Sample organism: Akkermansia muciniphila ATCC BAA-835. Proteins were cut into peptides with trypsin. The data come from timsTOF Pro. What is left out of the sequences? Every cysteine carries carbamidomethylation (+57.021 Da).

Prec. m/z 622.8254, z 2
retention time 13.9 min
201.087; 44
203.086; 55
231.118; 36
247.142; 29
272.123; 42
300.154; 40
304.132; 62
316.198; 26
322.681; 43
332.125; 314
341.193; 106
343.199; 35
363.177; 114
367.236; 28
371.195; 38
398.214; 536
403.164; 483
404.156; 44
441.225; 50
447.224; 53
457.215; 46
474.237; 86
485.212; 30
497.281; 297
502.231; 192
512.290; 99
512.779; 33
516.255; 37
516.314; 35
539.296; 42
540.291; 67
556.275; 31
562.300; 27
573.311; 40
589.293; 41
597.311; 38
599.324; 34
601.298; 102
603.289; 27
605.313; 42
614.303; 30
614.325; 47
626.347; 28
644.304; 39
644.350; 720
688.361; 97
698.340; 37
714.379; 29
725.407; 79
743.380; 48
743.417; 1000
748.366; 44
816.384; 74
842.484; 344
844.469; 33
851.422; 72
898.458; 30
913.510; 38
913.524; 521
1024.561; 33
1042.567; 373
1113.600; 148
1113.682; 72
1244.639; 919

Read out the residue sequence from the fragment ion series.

At charge 2+, a precursor m/z of 622.8254 gives a neutral mass of 1243.636 Da.

y ladder (C-terminus first), start = water + proton (19.018):
y ion 341.193: +322.175 = an unresolved gap
y ion 398.214: +57.021 = G
y ion 497.281: +99.067 = V
y ion 644.350: +147.069 = F
y ion 743.417: +99.067 = V
y ion 842.484: +99.067 = V
y ion 913.524: +71.040 = A
y ion 1042.567: +129.043 = E
y ion 1113.600: +71.033 = A
The gap from the last y ion to the whole peptide (MH+) is 131.04, which corresponds to M

b series, N-terminal end first, starting from the mass of a proton (1.007):
b2 203.086: +202.079 = tentatively A + M, or D + S, or T + T, order unknown
b3 332.125: +129.039 = E
b4 403.164: +71.039 = A
b5 502.231: +99.067 = V
b6 601.298: +99.067 = V
b7 748.366: +147.068 = F

Combined: MAEAVVFVG[322.175 Da]. These steps give only the mass of each gap.

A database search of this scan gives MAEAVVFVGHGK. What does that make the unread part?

The gap of 322.175 is HGK, calculated 322.175.
The peptide's calculated mass is 1243.638 Da.

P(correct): 0.99
Annotation: 743.417 = y7+, 1244.639 = p+, 644.350 = y6+, 398.214 = y4+, 913.524 = y9+, 403.164 = b4+, 1042.567 = y10+, 842.484 = y8+, 332.125 = b3+, 497.281 = y5+, 502.231 = b5+, 1113.600 = y11+, 341.193 = y3+, 601.298 = b6+, 474.237 = a5+, 304.132 = a3+, 203.086 = b2+, 441.225 = int. FVGH, 201.087 = int. AE, 748.366 = b7+, 322.681 = y6++, 272.123 = int. AEA, 300.154 = int. EAV, 1024.561 = y10-H2O+, 512.779 = y10-H2O++, 614.303 = p-NH3++, 247.142 = int. VF